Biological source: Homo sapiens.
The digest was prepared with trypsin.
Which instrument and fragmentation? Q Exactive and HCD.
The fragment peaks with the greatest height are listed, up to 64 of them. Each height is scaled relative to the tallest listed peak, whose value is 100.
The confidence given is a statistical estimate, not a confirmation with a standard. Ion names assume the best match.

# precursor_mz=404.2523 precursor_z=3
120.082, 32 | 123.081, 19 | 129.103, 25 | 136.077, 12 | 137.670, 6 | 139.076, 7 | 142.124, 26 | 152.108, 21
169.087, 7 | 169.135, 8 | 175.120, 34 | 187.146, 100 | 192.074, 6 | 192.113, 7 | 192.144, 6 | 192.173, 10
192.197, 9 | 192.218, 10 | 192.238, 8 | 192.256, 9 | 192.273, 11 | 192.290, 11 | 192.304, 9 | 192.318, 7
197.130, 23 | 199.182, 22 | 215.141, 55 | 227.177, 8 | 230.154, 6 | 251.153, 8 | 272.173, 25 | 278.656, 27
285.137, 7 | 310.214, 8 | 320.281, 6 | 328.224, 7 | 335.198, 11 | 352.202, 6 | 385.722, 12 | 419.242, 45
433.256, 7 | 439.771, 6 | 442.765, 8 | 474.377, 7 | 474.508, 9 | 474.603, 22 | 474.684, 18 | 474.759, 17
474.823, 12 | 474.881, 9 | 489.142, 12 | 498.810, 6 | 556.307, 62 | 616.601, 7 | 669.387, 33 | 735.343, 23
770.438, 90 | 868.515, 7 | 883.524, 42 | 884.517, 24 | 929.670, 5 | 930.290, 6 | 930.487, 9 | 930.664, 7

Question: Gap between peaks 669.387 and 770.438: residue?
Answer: The two peaks differ by 101.051; this matches threonine (T), residue mass 101.048.

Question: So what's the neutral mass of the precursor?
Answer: Subtract 1.00728 from the m/z and multiply the result by 3: 1209.735 Da.

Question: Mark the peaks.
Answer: a2 = 187.146 | y6 = 770.438 | y4 = 556.307 | b2 = 215.141 | y3 = 419.242 | y7 = 883.524 | y1 = 175.120 | y5 = 669.387 | imm. F = 120.082 | y4^2 = 278.656 | y2 = 272.173 | b2-18 = 197.130 | int LL-28 = 199.182 | y6^2 = 385.722 | y5^2 = 335.198 | int LL = 227.177 | b3-18 = 310.214 | int LH = 251.153 | y7-18^2 = 433.256 | b3 = 328.224 | int HF = 285.137 | y8^2 = 498.810 | int TLH = 352.202

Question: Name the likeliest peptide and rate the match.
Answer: LTLLTLHFPR
P(correct): 0.99
Next best: none close

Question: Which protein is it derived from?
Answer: DNA repair endonuclease XPF (ERCC4, Q92889), residues 788 to 797.

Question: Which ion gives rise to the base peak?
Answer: The ion a2 gives the peak at m/z 187.146; it corresponds to the first 2 residues (LT), charge 1+, minus CO.

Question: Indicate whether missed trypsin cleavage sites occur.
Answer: None.